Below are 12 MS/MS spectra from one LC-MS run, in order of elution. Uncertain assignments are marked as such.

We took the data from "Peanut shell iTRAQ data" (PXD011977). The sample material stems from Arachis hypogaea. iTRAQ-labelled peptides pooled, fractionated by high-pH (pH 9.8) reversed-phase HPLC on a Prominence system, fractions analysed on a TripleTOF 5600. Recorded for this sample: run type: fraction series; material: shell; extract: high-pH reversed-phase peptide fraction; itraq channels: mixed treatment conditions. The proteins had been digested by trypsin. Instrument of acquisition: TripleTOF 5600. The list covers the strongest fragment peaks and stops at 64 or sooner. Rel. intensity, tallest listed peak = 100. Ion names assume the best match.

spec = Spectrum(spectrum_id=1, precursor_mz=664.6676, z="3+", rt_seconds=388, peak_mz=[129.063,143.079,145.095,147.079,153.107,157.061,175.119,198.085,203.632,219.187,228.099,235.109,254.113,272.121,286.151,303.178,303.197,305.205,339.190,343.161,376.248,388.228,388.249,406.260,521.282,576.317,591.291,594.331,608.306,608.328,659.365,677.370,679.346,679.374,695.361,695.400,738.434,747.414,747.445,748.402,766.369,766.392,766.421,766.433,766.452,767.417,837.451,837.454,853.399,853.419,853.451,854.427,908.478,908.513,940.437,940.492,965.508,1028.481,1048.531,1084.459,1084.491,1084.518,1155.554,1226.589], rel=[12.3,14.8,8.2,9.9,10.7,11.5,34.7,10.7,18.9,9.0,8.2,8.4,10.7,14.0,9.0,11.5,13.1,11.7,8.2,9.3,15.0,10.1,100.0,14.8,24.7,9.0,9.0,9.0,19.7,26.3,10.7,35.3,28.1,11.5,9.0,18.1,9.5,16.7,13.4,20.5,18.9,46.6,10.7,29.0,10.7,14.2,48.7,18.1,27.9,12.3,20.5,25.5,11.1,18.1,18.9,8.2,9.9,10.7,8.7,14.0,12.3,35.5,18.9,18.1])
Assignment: no reliable match

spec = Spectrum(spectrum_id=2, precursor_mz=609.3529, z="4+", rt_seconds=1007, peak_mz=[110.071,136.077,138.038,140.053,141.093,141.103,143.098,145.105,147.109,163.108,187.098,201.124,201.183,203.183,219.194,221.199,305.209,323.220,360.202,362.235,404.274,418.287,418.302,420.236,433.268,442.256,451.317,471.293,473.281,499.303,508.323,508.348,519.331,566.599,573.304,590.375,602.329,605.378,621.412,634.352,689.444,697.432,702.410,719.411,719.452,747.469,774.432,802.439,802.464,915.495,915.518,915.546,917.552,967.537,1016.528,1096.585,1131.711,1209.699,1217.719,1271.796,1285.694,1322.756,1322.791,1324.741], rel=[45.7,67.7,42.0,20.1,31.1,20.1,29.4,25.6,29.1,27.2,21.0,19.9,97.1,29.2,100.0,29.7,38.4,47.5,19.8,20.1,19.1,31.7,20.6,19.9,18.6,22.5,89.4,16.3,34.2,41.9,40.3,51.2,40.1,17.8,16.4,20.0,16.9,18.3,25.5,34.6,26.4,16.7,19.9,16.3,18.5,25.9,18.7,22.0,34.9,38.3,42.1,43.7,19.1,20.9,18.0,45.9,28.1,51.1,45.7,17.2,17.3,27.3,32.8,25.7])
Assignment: not identified

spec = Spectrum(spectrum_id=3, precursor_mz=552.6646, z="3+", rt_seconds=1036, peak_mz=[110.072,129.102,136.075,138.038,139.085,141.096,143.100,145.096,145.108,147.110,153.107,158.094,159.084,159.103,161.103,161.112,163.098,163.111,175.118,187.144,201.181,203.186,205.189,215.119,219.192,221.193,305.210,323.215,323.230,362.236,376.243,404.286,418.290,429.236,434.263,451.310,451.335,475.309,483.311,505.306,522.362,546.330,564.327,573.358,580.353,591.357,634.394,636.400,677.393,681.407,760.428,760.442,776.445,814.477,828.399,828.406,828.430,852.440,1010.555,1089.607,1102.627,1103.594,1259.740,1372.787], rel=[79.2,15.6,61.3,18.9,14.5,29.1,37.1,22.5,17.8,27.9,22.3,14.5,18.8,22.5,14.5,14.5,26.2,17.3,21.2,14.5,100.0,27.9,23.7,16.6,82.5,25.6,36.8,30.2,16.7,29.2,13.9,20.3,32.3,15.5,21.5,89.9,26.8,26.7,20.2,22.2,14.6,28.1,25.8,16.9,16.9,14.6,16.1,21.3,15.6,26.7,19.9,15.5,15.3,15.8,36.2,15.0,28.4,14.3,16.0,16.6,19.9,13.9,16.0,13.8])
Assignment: no reliable match

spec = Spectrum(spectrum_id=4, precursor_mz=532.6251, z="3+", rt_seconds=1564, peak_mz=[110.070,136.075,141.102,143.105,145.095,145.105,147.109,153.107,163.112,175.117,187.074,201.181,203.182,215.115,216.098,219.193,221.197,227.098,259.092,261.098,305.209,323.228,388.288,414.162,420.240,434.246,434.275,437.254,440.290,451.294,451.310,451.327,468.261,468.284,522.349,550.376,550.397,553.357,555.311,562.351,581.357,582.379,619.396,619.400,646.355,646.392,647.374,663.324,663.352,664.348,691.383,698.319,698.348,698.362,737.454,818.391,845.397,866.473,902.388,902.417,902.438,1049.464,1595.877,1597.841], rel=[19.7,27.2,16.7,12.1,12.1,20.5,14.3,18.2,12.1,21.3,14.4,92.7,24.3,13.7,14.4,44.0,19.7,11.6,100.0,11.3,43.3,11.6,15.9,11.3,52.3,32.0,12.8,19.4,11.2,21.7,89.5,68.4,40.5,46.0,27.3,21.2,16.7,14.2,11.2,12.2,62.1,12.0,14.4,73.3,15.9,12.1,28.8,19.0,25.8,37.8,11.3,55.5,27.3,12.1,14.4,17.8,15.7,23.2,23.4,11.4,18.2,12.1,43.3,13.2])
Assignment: none found

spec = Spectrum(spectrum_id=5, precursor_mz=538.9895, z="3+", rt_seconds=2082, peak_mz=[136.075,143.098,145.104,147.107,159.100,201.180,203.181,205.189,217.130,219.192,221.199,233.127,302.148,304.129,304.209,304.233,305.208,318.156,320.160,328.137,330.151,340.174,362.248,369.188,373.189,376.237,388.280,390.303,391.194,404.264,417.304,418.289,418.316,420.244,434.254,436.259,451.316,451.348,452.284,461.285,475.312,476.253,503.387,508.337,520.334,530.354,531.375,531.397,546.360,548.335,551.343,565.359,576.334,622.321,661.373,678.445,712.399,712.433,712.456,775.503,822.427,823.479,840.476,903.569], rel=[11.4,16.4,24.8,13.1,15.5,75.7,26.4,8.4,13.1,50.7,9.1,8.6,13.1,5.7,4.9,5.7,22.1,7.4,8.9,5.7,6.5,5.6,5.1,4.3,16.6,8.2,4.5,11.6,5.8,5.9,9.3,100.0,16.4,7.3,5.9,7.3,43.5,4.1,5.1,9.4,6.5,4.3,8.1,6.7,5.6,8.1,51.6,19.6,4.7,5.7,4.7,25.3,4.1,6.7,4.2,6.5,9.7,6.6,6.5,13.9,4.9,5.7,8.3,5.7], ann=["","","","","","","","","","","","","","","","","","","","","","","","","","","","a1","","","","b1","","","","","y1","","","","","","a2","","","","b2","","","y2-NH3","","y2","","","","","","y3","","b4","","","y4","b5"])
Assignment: [iTRAQ8plex]-LIPFQFNK[iTRAQ8plex] [70%]

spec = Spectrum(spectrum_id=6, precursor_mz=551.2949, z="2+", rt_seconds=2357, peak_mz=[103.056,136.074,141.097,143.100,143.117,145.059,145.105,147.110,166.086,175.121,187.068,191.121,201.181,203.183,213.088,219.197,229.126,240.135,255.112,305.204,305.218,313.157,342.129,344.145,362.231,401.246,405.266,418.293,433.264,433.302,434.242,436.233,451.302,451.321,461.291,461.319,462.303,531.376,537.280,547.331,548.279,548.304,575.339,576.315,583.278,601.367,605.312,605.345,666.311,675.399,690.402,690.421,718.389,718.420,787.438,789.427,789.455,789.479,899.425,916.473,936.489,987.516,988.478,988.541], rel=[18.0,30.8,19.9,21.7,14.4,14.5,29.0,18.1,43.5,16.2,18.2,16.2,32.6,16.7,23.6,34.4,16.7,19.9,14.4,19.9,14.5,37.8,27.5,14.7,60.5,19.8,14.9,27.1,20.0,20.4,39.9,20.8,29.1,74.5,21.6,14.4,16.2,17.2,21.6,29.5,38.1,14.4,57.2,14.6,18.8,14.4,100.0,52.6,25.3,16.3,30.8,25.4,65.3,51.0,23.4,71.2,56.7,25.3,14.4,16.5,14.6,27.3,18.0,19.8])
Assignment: no reliable match

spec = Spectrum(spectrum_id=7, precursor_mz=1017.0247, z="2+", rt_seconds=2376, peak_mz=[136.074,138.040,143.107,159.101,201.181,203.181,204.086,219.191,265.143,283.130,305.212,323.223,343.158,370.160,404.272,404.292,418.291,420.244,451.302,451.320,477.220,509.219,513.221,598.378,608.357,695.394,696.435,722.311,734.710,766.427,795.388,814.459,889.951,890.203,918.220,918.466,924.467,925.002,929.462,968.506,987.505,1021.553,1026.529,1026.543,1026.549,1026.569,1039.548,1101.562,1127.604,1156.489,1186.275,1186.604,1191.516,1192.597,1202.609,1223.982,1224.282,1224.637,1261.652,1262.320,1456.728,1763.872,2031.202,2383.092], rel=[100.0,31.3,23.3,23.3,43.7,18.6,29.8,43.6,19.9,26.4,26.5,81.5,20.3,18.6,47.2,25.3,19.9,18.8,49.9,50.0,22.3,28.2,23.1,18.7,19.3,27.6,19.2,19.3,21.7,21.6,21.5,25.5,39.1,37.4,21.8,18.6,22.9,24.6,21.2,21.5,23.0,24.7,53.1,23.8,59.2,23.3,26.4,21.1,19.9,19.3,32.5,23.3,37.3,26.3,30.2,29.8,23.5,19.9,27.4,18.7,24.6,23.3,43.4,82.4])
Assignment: unknown

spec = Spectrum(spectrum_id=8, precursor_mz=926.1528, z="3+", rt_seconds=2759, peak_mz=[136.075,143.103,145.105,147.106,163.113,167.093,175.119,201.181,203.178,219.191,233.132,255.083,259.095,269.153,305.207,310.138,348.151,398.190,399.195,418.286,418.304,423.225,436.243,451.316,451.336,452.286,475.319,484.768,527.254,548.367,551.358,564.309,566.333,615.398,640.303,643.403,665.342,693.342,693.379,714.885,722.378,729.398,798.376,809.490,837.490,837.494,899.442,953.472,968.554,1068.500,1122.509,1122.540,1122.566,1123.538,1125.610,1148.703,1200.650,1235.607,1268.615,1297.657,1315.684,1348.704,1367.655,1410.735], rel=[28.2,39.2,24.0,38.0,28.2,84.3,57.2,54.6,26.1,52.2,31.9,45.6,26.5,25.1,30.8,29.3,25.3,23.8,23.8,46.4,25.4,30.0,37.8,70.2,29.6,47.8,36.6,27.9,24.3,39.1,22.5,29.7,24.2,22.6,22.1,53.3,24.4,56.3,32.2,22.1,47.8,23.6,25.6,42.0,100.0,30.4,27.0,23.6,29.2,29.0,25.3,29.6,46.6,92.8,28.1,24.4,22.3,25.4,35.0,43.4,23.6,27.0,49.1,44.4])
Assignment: no peptide assigned

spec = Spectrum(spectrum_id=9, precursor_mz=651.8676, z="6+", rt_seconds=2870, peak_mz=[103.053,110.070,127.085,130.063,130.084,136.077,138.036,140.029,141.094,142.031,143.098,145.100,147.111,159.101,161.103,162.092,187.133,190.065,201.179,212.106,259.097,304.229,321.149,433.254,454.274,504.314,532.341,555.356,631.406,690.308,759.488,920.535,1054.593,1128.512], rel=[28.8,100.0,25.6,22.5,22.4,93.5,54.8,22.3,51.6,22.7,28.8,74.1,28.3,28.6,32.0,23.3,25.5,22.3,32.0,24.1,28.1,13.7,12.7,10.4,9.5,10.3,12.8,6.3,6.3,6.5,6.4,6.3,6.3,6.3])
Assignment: none found

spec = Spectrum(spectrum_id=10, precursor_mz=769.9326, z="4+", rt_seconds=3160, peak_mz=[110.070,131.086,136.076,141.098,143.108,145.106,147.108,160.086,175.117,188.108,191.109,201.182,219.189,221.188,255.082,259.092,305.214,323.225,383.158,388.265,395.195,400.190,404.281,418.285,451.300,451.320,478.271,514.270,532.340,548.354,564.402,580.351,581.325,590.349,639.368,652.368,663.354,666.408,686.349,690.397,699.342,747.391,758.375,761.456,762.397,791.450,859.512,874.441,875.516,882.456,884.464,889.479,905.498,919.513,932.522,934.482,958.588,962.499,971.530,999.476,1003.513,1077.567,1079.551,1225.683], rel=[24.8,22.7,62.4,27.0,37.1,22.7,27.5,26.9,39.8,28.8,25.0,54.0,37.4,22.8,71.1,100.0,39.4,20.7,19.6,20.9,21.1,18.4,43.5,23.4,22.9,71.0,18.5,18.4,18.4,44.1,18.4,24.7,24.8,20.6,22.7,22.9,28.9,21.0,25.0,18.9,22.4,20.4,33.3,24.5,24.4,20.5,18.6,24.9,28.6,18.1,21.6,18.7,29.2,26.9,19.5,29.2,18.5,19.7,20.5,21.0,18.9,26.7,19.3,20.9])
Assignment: none found

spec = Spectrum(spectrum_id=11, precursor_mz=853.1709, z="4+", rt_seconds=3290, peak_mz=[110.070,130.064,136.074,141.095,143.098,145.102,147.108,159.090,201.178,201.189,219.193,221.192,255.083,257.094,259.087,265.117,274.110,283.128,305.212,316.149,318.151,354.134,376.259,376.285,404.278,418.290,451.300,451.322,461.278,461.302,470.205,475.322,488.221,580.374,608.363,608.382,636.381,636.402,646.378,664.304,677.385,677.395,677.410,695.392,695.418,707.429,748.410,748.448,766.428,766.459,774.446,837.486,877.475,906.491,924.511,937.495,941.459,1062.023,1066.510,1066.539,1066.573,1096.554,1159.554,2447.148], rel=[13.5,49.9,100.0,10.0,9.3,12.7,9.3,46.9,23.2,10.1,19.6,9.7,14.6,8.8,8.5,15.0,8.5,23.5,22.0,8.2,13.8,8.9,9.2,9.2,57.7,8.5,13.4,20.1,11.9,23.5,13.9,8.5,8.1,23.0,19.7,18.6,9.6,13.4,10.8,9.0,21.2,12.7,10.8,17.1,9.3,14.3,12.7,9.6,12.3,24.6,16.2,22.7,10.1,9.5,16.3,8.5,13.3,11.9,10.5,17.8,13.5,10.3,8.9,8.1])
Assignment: not identified

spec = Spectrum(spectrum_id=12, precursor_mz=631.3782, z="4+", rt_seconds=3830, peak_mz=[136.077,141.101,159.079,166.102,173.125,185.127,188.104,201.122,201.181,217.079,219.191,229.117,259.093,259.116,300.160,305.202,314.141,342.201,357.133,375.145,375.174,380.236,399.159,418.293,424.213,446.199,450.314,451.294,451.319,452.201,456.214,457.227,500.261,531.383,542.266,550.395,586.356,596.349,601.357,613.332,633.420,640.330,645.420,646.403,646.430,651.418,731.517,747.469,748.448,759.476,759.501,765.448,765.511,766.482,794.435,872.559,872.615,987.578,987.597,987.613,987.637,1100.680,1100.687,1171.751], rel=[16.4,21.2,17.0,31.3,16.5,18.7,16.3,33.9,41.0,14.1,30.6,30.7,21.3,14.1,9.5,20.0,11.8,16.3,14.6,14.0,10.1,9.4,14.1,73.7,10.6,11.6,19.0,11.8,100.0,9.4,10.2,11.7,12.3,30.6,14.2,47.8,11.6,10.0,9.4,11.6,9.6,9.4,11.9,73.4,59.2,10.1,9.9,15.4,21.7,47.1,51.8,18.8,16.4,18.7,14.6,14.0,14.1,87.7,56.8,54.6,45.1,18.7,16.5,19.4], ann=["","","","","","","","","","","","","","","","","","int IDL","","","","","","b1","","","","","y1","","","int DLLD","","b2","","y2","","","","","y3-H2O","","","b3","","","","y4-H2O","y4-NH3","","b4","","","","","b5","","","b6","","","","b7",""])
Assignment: [iTRAQ8plex]-LIDLLDLALSADTVNTVK[iTRAQ8plex] [98%]
Elemental formula: C99[13C]14H196N26[15N]2O35
Calculated monoisotopic mass: 2521.4828 Da
Intensity explained: 34%
Stretches of unproven order: A8-T16